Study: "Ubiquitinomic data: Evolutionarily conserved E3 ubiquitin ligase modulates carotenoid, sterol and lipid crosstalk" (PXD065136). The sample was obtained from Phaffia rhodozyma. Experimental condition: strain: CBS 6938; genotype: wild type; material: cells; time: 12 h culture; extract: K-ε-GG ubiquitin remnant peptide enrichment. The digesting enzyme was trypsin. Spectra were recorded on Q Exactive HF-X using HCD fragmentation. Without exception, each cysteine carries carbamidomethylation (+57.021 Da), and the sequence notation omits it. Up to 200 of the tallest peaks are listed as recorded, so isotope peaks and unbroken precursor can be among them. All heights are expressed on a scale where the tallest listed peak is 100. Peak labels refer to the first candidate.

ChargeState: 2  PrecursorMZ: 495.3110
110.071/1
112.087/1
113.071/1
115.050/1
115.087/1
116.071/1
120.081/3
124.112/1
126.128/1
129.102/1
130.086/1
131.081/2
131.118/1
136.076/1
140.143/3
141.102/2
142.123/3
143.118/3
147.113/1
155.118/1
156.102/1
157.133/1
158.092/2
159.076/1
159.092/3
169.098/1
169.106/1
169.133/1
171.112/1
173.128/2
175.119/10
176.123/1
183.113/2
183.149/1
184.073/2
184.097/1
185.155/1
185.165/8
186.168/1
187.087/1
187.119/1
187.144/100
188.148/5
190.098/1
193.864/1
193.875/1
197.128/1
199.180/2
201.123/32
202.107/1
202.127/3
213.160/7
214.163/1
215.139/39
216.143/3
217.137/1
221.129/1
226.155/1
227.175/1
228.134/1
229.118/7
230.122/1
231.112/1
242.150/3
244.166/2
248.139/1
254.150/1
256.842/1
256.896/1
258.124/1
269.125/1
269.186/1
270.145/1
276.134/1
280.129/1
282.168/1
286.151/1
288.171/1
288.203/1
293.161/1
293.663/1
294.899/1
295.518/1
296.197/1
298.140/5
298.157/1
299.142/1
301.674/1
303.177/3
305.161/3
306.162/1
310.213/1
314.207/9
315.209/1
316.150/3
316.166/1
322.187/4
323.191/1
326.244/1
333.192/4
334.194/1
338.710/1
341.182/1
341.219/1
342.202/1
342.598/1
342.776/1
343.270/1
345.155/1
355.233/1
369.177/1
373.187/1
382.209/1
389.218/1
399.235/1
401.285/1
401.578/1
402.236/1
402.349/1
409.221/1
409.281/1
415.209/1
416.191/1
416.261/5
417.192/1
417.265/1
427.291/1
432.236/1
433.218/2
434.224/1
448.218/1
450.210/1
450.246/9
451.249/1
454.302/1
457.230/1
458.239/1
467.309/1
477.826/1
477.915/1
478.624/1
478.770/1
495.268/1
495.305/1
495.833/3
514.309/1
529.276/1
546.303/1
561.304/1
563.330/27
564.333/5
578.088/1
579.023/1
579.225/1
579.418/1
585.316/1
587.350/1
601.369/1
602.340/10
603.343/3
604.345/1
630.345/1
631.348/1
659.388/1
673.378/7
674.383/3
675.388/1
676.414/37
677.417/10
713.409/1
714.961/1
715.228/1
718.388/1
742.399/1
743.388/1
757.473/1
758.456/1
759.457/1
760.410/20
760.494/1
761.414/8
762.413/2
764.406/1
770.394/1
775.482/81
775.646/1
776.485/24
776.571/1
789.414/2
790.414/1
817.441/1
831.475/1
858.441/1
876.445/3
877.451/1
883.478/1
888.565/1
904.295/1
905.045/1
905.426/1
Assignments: 175.119 (y1) | 322.187 (y2) | 450.246 (y3) | 563.330 (y4) | 282.168 (y4(2+)) | 676.414 (y5) | 338.710 (y5(2+)) | 775.482 (y6) | 888.565 (y7) | 215.139 (b2) | 314.207 (b3) | 427.291 (b4) | 158.092 (y1-NH3) | 305.161 (y2-NH3) | 432.236 (y3-H2O) | 433.218 (y3-NH3) | 546.303 (y4-NH3) | 659.388 (y5-NH3) | 758.456 (y6-NH3) | 197.128 (b2-H2O) | 296.197 (b3-H2O) | 409.281 (b4-H2O) | 187.144 (a2) | 185.165 (int IV-CO) | 199.180 (int LI-CO) | 213.160 (int IV) | 227.175 (int LI) | 242.150 (int IQ) | 248.139 (int QF-CO) | 276.134 (int QF) | 326.244 (int IVL) | 355.233 (int LIQ) | 389.218 (int IQF) | 454.302 (int VLIQ) | 112.087 (R-NH3 immonium) | 120.081 (F immonium) | 176.123 (y1 iso1) | 186.168 (int IV-CO iso1) | 188.148 (a2 iso1) | 214.163 (int IV iso1) | 216.143 (b2 iso1) | 306.162 (y2-NH3 iso1) | 315.209 (b3 iso1) | 323.191 (y2 iso1) | 434.224 (y3-NH3 iso1) | 451.249 (y3 iso1) | 564.333 (y4 iso1) | 677.417 (y5 iso1) | 759.457 (y6-NH3 iso1) | 776.485 (y6 iso1)
Proposed sequence: TIVLIQFR (0.99)
Precursor mass error: +0.5 ppm
Matched intensity: 66%
Bond coverage: 7 of 7
Source protein: Predicted 3'-5' exonuclease (A0A0F7ST55)
Protein positions: 166-173
Taxon: Phaffia rhodozyma